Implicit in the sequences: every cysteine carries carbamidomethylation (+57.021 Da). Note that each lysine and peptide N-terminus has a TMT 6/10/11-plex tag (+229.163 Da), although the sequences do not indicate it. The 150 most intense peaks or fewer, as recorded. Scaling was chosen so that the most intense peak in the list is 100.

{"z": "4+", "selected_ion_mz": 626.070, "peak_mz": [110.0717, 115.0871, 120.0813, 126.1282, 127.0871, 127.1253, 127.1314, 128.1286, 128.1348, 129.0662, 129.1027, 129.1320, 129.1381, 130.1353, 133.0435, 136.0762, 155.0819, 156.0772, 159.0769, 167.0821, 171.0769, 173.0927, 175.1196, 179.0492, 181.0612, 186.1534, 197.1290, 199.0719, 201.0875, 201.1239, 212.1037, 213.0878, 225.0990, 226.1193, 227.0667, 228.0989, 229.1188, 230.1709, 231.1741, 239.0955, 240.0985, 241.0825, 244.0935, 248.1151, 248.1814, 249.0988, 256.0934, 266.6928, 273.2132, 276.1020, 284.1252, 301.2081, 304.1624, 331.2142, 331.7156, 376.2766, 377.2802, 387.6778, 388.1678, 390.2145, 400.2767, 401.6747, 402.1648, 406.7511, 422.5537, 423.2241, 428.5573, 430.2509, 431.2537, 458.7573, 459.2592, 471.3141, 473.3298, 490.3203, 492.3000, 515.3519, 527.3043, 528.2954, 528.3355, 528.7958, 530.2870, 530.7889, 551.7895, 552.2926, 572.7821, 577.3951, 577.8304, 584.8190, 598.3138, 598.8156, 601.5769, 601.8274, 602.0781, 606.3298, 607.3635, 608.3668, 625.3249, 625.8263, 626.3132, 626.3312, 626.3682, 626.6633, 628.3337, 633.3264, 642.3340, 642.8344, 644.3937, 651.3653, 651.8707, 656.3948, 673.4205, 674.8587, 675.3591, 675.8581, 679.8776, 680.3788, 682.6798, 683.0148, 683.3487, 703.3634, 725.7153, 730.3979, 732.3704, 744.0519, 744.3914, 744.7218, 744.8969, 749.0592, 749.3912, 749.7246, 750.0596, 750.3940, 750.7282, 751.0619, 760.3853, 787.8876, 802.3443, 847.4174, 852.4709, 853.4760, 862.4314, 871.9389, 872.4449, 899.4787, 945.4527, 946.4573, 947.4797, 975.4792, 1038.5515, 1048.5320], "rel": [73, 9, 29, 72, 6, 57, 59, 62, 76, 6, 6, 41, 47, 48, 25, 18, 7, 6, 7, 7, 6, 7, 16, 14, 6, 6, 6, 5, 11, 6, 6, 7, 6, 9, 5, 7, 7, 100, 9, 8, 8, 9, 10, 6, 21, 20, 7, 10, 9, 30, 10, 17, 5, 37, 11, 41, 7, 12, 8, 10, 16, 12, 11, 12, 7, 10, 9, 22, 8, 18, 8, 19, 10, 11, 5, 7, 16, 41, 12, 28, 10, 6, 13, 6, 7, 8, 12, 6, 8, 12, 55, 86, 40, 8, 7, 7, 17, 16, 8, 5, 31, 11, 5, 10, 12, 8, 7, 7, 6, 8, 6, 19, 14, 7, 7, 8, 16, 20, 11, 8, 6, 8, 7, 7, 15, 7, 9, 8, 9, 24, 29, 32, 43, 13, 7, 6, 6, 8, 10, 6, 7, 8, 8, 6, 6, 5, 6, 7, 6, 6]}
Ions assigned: 120.0813 [imm(F)], 126.1282 [reporter], 127.1253 [reporter], 127.1314 [reporter], 128.1286 [reporter], 128.1348 [reporter], 129.1320 [reporter], 129.1381 [reporter], 130.1353 [reporter], 230.1709 [tag ion], 231.1741 [tag ion+i], 244.0935 [int GEG], 266.6928 [y2²⁺], 273.2132 [a1], 301.2081 [b1], 304.1624 [int VFG], 331.2142 [y3²⁺], 331.7156 [y3²⁺+i], 376.2766 [y1], 377.2802 [y1+i], 400.2767 [b2], 406.7511 [b6²⁺], 430.2509 [y5-H3PO4²⁺], 458.7573 [y6-H3PO4²⁺], 459.2592 [y6-H3PO4²⁺+i], 471.3141 [b3], 515.3519 [y2-NH3], 528.2954 [b8²⁺], 528.3355 [b4], 528.7958 [b8²⁺+i], 551.7895 [y8-H3PO4²⁺], 552.2926 [y8-H3PO4²⁺+i], 577.8304 [b9²⁺], 601.5769 [prec-H3PO4⁴⁺], 601.8274 [prec-H3PO4⁴⁺+i], 602.0781 [prec-H3PO4⁴⁺+2i], 644.3937 [y3-NH3], 651.3653 [b10²⁺], 651.8707 [b10²⁺+i], 656.3948 [b5], 674.8587 [y10-H3PO4²⁺], 675.3591 [y10-H3PO4²⁺+i], 675.8581 [y10-H3PO4²⁺+2i], 679.8776 [b11²⁺], 680.3788 [b11²⁺+i], 732.3704 [y11-H3PO4²⁺], 744.3914 [b12²⁺], 744.8969 [b12²⁺+i], 871.9389 [b15-H3PO4²⁺], 872.4449 [b15-H3PO4²⁺+i], 1038.5515 [b8-NH3]
Proposed peptide: AVAGQRQDVFGEGS[+79.9663]EERK (0.99)
Share of listed intensity explained: 54% | Bonds covered: 14 of 17 | From protein: Solute carrier family 38 member 10 (Slc38a10, Q5I012)

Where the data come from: The sample originates from Mus musculus. Sample conditions: strain: C57BL/6J; material: pancreatic islets.